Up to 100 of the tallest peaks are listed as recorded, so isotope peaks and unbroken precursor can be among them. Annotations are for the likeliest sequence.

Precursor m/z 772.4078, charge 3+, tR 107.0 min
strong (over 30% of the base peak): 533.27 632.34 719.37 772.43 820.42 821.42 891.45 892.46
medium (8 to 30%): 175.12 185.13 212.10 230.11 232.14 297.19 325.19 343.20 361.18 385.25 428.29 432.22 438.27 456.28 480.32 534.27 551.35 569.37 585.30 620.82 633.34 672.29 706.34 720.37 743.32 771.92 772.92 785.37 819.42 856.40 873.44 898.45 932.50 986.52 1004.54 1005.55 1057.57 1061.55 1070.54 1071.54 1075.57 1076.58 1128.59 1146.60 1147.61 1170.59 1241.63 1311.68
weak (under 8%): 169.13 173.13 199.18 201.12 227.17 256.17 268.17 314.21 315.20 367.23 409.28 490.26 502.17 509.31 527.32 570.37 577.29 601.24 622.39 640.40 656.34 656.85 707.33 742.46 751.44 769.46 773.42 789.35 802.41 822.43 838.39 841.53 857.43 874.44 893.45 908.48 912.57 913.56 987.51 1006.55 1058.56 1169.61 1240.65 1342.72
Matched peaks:
- 173.13: int(SI-CO)
- 175.12: y1
- 185.13: int(LA)
- 199.18: int(IL-CO)
- 201.12: int(SI)
- 212.10: b3-H2O
- 227.17: int(IL)
- 230.11: b3
- 232.14: y2
- 256.17: int(AAL)
- 314.21: int(SIL)
- 315.20: a4
- 325.19: b4-H2O
- 343.20: b4
- 361.18: y3
- 385.25: int(ASIL)
- 428.29: a5
- 432.22: y4
- 438.27: b5-H2O
- 456.28: b5
- 533.27: y5
- 534.27: y5 13C
- 551.35: b6-H2O
- 569.37: b6
- 570.37: b6 13C
- 622.39: b7-H2O
- 632.34: y6
- 633.34: y6 13C
- 640.40: b7
- 719.37: y7
- 720.37: y7 13C
- 751.44: b8-H2O
- 802.41: y8-H2O
- 820.42: y8
- 821.42: y8 13C
- 873.44: y9-H2O
- 874.44: y9-H2O 13C
- 891.45: y9
- 892.46: y9 13C
- 893.45: y9 13C2
- 986.52: y10-H2O
- 1004.54: y10
- 1005.55: y10 13C
- 1006.55: y10 13C2
- 1057.57: y11-H2O
- 1058.56: y11-H2O 13C
- 1070.54: b11
- 1071.54: b11 13C
- 1075.57: y11
- 1076.58: y11 13C
- 1128.59: y12-H2O
- 1146.60: y12
- 1147.61: y12 13C
- 1169.61: b12
- 1240.65: b13
- 1311.68: b14
Rank 1: AASILLAEGEDVAALATSVTAEGR, probability 0.99
Mods: none
Backbone bonds with an ion: 18 of 23
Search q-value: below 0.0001

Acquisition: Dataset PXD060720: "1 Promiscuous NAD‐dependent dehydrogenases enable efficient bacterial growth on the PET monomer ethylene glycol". Derived from Paracoccus denitrificans SD1. The sample: material: cells. The digestion used trypsin. Mass spectrometer: Orbitrap Exploris 480. Fragmentation method: HCD.